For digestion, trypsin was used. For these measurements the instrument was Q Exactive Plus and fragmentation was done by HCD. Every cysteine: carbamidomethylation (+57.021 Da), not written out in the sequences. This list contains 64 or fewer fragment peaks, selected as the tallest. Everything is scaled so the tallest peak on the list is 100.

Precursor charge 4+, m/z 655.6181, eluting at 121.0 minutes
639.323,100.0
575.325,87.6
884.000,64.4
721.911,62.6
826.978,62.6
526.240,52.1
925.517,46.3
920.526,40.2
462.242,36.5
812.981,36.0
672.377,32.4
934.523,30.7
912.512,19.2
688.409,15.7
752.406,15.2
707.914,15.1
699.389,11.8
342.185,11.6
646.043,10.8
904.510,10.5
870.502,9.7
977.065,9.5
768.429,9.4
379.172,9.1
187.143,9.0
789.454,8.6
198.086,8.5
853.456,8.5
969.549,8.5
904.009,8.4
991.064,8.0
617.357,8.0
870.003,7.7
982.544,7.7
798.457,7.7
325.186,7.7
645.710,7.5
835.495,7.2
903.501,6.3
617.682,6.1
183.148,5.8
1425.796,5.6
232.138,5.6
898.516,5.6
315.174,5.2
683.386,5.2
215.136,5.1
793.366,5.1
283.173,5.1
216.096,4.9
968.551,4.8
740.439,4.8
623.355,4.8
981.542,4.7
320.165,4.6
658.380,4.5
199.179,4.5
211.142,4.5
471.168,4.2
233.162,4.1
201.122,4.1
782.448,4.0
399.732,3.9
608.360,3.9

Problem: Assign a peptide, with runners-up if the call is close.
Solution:
1) ANRPFLVFIREVPLNTIIFM(+15.99)GR (0.99)

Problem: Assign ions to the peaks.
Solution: {"y2": 232.138, "y3": 379.172, "y4": 526.240, "y5": 639.323, "y5^2": 320.165, "y6": 752.406, "y7": 853.456, "b3": 342.185, "b6": 699.389, "b7": 798.457, "b7^2": 399.732, "b11^2": 672.377, "b12^2": 721.911, "b14^2": 826.978, "b15^2": 884.000, "b16^2": 934.523, "b16^3": 623.355, "b17^2": 991.064, "y3-64": 315.174, "y4-64": 462.242, "y5-64": 575.325, "y6-64": 688.409, "y7-64": 789.454, "y8-64": 903.501, "b12-17": 1425.796, "b16-18^2": 925.517, "b17-17^2": 982.544, "int. PL-28": 183.148, "int. TI-28": 187.143, "int. NT-18": 198.086, "int. PL": 211.142, "int. TI": 215.136, "int. NT": 216.096, "int. PLN": 325.186}